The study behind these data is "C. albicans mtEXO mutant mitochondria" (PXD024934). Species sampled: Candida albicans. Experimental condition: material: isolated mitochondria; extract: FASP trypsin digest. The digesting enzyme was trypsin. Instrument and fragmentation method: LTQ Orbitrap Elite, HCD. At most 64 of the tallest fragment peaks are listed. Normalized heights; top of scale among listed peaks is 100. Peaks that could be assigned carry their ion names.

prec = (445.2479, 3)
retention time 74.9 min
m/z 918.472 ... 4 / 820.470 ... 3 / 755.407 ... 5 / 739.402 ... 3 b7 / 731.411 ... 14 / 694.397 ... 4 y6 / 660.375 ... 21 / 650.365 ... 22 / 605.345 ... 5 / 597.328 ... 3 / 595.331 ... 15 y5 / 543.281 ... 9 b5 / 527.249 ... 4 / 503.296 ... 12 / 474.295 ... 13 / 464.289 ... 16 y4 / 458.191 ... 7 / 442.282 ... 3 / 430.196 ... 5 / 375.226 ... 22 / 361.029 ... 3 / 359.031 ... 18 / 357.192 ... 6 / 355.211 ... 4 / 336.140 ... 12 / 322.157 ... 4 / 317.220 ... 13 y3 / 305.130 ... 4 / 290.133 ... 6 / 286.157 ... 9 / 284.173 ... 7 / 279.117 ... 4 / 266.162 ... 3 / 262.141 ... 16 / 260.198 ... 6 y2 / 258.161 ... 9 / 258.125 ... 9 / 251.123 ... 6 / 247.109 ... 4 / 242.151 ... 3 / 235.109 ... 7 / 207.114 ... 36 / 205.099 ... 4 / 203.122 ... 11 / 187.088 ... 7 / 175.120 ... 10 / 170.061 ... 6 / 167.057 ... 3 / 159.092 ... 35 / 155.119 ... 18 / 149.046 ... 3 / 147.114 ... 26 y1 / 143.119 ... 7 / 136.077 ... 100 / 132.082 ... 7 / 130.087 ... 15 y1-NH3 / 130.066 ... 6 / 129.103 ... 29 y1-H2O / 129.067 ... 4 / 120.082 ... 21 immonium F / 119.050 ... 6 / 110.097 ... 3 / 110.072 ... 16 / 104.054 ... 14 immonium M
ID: IKEDGPVMFGLK (0.99)
Modifications: none
Calculated monoisotopic mass: 1332.7112 Da
Error: +8.0 ppm
From protein: Uncharacterized protein (CAALFM_C208900WA, A0A1D8PIC2)
Residues: 43-54
Taxon: Candida albicans
Residues the ladder does not order: I1-G5